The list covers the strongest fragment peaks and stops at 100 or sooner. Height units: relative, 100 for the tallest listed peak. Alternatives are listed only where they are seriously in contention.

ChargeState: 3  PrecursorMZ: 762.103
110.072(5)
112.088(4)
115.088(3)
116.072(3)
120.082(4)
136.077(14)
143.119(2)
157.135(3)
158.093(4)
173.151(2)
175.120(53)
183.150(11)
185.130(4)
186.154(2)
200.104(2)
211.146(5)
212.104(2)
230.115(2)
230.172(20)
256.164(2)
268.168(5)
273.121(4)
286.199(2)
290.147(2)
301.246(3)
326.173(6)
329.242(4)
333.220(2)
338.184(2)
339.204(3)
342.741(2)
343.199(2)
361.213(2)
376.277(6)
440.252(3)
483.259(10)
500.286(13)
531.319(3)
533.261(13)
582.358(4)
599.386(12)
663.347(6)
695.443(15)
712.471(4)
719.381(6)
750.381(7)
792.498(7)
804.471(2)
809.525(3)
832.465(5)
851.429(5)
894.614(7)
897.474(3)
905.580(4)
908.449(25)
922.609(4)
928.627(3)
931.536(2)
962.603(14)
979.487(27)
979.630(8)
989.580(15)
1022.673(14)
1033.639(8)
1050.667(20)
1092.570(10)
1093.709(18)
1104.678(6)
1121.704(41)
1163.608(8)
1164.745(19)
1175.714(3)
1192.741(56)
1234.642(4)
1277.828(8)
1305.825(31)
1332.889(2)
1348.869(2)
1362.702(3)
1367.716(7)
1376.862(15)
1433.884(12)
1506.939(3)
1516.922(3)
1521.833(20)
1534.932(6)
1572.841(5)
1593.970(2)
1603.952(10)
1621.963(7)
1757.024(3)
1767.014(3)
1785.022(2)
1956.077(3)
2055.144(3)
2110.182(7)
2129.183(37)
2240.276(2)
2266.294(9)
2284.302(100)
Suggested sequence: [TMT6plex]-VNRLPLGAAALAGTSYPIDR
Confidence in the match: 0.99
Formula: C99[13C]4H171N28[15N]O29
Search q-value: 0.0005
Source protein: Argininosuccinate lyase (argH, Q0K7M0)
Residues: 198-217
Taxon: Cupriavidus necator
Observed mass: 2283.287 Da
Interpreted peaks: y1 at 175.120, y2 at 290.147, y4 at 500.286, y5 at 663.347, y6 at 750.381, y7 at 851.429, y8 at 908.449, y9 at 979.487, y10 at 1092.570, y11 at 1163.608, y12 at 1234.642, y14 at 1362.702, y16 at 1572.841, y19 at 1956.077, b1 at 329.242, b3 at 599.386, b4 at 712.471, b5 at 809.525, b6 at 922.609, b7 at 979.630, b8 at 1050.667, b9 at 1121.704, b10 at 1192.741, b11 at 1305.825, b12 at 1376.862, b13 at 1433.884, b14 at 1534.932, b15 at 1621.963, b16 at 1785.022, b19 at 2110.182, y1-NH3 at 158.093, y2-NH3 at 273.121, y4-NH3 at 483.259, b3-NH3 at 582.358, b4-NH3 at 695.443, b5-NH3 at 792.498, b6-NH3 at 905.580, b7-NH3 at 962.603, b8-NH3 at 1033.639, b9-NH3 at 1104.678, b10-NH3 at 1175.714, b14-H2O at 1516.922, b15-H2O at 1603.952, b16-H2O at 1767.014, b18-NH3²⁺ at 989.580, a1 at 301.246, a6 at 894.614, a8 at 1022.673, a9 at 1093.709, a10 at 1164.745, a11 at 1277.828, a12 at 1348.869, a14 at 1506.939, a15 at 1593.970, a16 at 1757.024, precursor at 2284.302, AL-CO internal at 157.135, LP-CO internal at 183.150, AL internal at 185.130, GAA internal at 200.104, LP internal at 211.146, AGT-H2O internal at 212.104, AGT internal at 230.115, AAL internal at 256.164, PLG internal at 268.168, PID internal at 326.173, PLGA internal at 339.204, LAGT internal at 343.199, immonium R-NH3 at 112.088, immonium Y at 136.077, intact tag at 230.172

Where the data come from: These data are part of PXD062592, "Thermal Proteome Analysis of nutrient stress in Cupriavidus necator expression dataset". The sample originates from Cupriavidus necator H16. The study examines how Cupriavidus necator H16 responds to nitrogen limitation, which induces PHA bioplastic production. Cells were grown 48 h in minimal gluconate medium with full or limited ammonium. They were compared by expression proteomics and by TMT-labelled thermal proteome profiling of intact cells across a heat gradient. Sample conditions: strain: H16; material: cells. enzyme=trypsin. Instrument for these spectra: Q Exactive. Multiply charged fragments may be listed at their singly charged m/z, since the data were charge-deconvoluted.